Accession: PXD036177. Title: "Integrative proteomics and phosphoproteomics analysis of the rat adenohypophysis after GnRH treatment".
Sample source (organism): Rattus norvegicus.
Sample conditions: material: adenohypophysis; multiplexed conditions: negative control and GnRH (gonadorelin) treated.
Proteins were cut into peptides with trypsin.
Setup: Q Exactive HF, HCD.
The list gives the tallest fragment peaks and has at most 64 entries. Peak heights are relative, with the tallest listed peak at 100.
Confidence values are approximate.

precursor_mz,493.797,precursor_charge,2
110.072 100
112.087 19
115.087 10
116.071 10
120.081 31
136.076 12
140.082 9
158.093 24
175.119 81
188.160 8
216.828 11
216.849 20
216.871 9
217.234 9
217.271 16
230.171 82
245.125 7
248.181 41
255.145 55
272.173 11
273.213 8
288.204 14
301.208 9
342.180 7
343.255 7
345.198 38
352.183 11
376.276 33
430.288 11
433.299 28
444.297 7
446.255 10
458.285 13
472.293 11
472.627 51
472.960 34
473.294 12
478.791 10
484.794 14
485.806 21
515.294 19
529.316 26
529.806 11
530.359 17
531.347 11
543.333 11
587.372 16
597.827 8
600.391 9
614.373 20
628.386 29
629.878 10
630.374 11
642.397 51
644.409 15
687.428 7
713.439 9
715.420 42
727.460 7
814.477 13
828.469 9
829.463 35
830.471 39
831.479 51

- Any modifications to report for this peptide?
  Yes, it is modified: a TMT 6/10/11-plex tag on the N-terminus.

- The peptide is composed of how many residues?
  7 residues long.

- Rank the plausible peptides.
  [TMT6plex]-DIGLSPR
Confidence: very strong
Competing matches: -

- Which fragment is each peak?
  y1+ (175.119), y2+ (272.173), y4+ (472.293), y5+ (529.316), y6+ (642.397), b1+ (345.198), b2+ (458.285), b3+ (515.294), b4+ (628.386), b5+ (715.420), y1-NH3+ (158.093), y2-NH3+ (255.145), y3-NH3+ (342.180), a2+ (430.288), a4+ (600.391), a5+ (687.428), parent-H2O++ (484.794), R-NH3 immonium (112.087), whole tag (230.171)

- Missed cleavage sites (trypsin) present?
  Count: 0.

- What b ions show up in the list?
  b1, b2, b3, b4 and b5.